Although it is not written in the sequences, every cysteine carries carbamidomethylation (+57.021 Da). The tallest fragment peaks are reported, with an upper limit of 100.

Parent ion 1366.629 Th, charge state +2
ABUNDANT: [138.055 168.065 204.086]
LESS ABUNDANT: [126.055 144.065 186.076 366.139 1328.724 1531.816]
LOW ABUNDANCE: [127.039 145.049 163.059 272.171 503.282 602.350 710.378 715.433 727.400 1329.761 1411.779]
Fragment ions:
| m/z | ion |
|---|---|
| 503.282 | y4 |
| 602.350 | y5 |
| 715.433 | y6 |
| 727.400 | b7 |
| 710.378 | b7-NH3 |
| 138.055 | ox HexNAc fragment |
| 144.065 | ox HexNAc fragment |
| 168.065 | ox HexNAc-2H2O |
| 186.076 | ox HexNAc-H2O |
| 204.086 | ox HexNAc |
| 366.139 | ox HexHexNAc |
| 1328.724 | Y0 |
| 1531.816 | Y1 |
Call: GVNETLLVNELK, glycosylated (about 1404 Da of glycan, composition uncertain) - fairly confident, 90%

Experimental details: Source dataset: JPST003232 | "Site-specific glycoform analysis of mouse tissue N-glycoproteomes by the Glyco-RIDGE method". Source species: Mus musculus. Experimental condition: material: stomach. Protein cleavage by trypsin. Mass spectrometer used: LTQ Orbitrap Velos.